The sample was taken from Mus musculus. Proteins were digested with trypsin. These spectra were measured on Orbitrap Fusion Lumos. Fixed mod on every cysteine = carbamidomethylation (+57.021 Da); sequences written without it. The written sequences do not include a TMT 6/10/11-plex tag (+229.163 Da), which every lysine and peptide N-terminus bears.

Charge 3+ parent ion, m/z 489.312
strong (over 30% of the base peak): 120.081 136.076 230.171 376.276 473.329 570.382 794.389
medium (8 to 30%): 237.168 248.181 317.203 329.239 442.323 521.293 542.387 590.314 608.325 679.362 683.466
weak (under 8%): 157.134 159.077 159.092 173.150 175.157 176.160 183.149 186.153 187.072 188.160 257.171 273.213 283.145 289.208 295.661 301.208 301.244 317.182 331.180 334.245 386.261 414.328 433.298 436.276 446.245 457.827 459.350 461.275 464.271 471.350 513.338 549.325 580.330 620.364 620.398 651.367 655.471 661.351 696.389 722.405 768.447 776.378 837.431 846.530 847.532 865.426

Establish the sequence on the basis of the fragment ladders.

Charge 3+ and m/z 489.312 put the neutral mass of the precursor at 1464.914 Da.

The y series goes from the C-terminus, and its starting value is water plus a proton (19.018):
y1 376.276: +357.258 = K(+229.16)
y2 473.329: +97.053 = P
y3 620.398: +147.069 = F
From the end of the y ladder to the whole peptide (MH+): 845.52 = an unresolved gap

b ions, from the N-terminus, starting at a proton (1.007):
b1 329.239: +328.232 = V with the terminal +229.16
b2 442.323: +113.084 = L/I
b3 570.382: +128.059 = Q
b4 683.466: +113.084 = L/I
b5 846.530: +163.064 = Y
Whole peptide (MH+, less water) minus the last b ion: 601.38 = an unresolved gap

With a calculated mass of 1464.911 Da, VIQIYFPK is the matched peptide. Caveat: nothing in these steps tells L from I.

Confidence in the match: firm
Fragment annotation:
570.382  b(3)
230.171  whole tag
473.329  y(2)
136.076  Y immonium
376.276  y(1)
120.081  F immonium
442.323  b(2)
329.239  b(1)
683.466  b(4)
237.168  y(2)^2
542.387  a(3)
301.244  a(1)
655.471  a(4)
620.398  y(3)
846.530  b(5)
414.328  a(2)